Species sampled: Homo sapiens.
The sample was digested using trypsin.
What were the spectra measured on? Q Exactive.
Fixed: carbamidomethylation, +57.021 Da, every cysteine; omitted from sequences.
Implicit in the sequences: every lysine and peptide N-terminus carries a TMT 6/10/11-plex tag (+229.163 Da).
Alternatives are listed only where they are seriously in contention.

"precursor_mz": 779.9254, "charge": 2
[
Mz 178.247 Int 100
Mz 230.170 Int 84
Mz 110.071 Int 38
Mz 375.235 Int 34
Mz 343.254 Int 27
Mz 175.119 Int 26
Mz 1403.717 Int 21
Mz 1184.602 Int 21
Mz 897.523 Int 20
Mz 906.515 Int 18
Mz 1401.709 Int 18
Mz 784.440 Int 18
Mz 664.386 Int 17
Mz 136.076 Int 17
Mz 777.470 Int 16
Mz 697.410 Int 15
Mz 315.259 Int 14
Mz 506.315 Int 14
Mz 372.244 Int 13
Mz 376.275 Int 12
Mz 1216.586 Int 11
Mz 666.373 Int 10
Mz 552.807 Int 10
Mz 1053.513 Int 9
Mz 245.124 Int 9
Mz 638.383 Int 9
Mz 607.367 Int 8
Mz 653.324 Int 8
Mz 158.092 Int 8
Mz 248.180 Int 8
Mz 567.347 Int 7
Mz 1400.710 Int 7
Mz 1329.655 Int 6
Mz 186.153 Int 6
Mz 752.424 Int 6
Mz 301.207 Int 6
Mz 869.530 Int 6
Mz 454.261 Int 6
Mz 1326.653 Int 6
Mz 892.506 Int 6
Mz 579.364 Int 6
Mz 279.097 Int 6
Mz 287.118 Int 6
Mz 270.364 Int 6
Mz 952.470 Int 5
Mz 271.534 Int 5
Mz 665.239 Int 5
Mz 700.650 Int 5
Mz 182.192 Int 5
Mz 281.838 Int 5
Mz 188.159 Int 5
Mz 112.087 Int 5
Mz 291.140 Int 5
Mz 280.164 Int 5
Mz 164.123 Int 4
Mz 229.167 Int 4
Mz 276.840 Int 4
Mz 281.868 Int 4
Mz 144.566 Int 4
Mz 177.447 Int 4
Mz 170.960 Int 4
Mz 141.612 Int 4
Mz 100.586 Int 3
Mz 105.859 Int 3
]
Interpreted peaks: 175.12 [y(1)], 375.24 [y(3)], 653.32 [y(5)], 952.47 [y(8)], 1053.51 [y(9)], 1216.59 [y(10)], 343.25 [b(1)], 506.32 [b(2)], 607.37 [b(3)], 664.39 [b(4)], 777.47 [b(5)], 906.52 [b(6)], 1184.60 [b(8)], 158.09 [y(1)-NH3], 245.12 [y(2)-NH3], 315.26 [a(1)], 579.36 [a(3)], 112.09 [imm R-NH3], 136.08 [imm Y], 230.17 [intact tag]
Candidate: LYTGLEYDLSR, probability 0.90
Modified residues: only the fixed ones
Formula: C68[13C]4H112N15[15N]O22
Explained intensity: 44%
Bonds covered: 8 of 10
Organism: Homo sapiens
Observed mass: 1557.836 Da
Order not shown by the fragments: Y7-D8, L9-S10